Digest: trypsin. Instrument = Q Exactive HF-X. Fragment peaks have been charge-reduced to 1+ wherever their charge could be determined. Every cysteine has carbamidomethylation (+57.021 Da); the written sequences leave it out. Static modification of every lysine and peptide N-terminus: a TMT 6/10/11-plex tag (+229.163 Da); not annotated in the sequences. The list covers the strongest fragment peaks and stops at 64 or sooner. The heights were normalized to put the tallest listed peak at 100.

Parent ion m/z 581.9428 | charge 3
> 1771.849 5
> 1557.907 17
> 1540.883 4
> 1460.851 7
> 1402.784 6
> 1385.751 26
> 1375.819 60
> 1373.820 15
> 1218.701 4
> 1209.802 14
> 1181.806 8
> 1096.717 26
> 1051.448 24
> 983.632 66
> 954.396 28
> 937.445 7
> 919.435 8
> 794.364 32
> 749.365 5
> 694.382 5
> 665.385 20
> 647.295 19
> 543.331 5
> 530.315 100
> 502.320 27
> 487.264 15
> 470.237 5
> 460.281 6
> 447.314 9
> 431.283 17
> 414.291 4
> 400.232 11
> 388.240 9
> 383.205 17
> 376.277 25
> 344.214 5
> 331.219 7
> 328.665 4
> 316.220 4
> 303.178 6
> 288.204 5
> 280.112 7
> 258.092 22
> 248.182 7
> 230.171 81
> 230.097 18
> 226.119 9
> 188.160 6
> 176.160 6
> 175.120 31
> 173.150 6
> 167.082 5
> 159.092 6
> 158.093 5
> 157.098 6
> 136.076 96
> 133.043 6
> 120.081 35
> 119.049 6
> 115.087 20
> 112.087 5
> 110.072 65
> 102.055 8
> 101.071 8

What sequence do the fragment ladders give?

The precursor's neutral mass is 1742.807 Da, given m/z 581.9428 and charge 3+.

y ladder (C-terminus first), start = water + proton (19.018):
y1 175.120: +156.102 = R
y2 303.178: +128.058 = Q
y3 400.232: +97.054 = P
y4 487.264: +87.032 = S
y5 647.295: +160.031 = C(+57.02)
y6 794.364: +147.069 = F
y7 954.396: +160.032 = C(+57.02)
y8 1051.448: +97.052 = P
Going from the last y ion to the whole peptide (MH+): 692.37 = a gap, not read here

Stepping through the b ions from the N-terminus, beginning from a proton (1.007):
b1 331.219: +330.212 = T with the terminal +229.16
b2 388.240: +57.021 = G
b4 530.315: +142.075 = a mass that would fit A + A

Joining the ladders at b 530.315 and y 1051.448: 163.06 = Y

What the steps support is TG(142.075 Da)YPCFCSPQR; they leave the rest open.

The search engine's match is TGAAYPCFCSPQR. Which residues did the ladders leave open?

142.075: AA, 142.074 by calculation
Its calculated mass is 1742.807 Da, and the precursor gives 1742.807.

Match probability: 0.99
Peaks accounted for: imm(Q) 101.07; imm(R-NH3) 112.09; imm(F) 120.08; imm(C(cam)) 133.04; imm(Y) 136.08; y1-NH3 158.09; y1 175.12; whole tag 230.17; y2 303.18; b1 331.22; y3-NH3 383.21; b2 388.24; y3 400.23; a3 431.28; y4-NH3 470.24; y4 487.26; a4 502.32; b4 530.32; y5 647.30; y6 794.36; y7 954.40; y8 1051.45